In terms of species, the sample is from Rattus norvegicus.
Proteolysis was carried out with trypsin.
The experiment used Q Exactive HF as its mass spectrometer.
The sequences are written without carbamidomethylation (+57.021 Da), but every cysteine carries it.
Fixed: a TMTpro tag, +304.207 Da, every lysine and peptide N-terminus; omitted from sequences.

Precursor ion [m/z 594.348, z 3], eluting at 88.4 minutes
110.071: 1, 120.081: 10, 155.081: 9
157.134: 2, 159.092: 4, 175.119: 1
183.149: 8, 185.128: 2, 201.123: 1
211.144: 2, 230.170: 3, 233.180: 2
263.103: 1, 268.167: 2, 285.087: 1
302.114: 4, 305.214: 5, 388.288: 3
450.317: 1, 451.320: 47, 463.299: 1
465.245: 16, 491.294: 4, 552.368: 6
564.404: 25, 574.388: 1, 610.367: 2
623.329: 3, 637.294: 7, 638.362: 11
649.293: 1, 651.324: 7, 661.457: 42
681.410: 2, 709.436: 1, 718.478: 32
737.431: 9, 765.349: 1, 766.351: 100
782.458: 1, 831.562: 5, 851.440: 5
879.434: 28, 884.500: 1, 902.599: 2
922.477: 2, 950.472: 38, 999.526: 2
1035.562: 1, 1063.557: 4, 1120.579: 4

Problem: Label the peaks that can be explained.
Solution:
ion	m/z
int. GP	155.08
int. IA-28	157.13
immonium W	159.09
int. PL-28	183.15
int. IA	185.13
int. PL	211.14
int. LGP	268.17
int. WD	302.11
cleaved tag	305.21
y1	451.32
b1	465.25
y2	564.40
a2	623.33
b2	651.32
y3	661.46
y4	718.48
b3	766.35
y5	831.56
a4	851.44
b4	879.43
y6	902.60
a5	922.48
b5	950.47
a6	1035.56
b6	1063.56
b7	1120.58

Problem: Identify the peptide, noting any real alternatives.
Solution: CWDIALGPLK
Probability correct: 99%
Probable second peptide in the scan: WFVFDTETK (3+, m/z 594.33): y2 552.37, b2 638.36, y3 681.41, b3 737.43, y4 782.46, b4 884.50, b5 999.53